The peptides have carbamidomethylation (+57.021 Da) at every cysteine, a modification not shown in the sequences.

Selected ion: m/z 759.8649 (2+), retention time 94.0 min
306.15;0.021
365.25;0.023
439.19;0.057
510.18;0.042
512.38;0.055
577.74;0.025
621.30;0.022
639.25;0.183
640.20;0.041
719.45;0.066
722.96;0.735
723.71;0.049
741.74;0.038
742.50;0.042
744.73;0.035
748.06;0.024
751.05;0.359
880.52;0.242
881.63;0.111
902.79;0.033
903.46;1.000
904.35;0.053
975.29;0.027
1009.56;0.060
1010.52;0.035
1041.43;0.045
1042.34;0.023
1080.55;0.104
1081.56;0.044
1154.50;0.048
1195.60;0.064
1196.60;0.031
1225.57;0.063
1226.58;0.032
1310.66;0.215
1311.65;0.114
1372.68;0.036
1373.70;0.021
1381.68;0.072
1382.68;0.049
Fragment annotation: 365.25: y3 +AFK, 880.52: y8, 1009.56: y9 +E, 1080.55: y10 +A, 1195.60: y11 +D, 1310.66: y12 +D, 1381.68: y13 +A, 439.19: b4, 510.18: b5 +A, 639.25: b6 +E, 1041.43: b10, 1154.50: b11 +L, 577.74: b11²⁺, 1225.57: b12 +A, 1372.68: b13 +F, 306.15: b3-H2O, 621.30: b6-H2O, 751.05: prec-H2O²⁺, 640.20: b6 isotope, 881.63: y8 isotope, 1010.52: y9 isotope, 1042.34: b10 isotope, 1081.56: y10 isotope, 1196.60: y11 isotope, 1226.58: b12 isotope, 1311.65: y12 isotope, 1373.70: b13 isotope, 1382.68: y13 isotope
Possible peptides:
* HADDAEPFSALAFK (0.99)
PTMs: none; Molecular formula: C69H99N17O22; Theoretical neutral mass: 1517.7151 Da; Mass error: +0.1 ppm; Matched intensity: 50%; Backbone bonds with an ion: 10 of 13; Precursor neutral mass: 1517.715 Da; Residues whose order the peaks leave open: P7-A10

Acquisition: Enzymatic digestion was performed using trypsin. Peptides were fragmented with CID and the spectra were recorded on LTQ Orbitrap Velos. The fragment scans are low resolution (about ±0.5 m/z).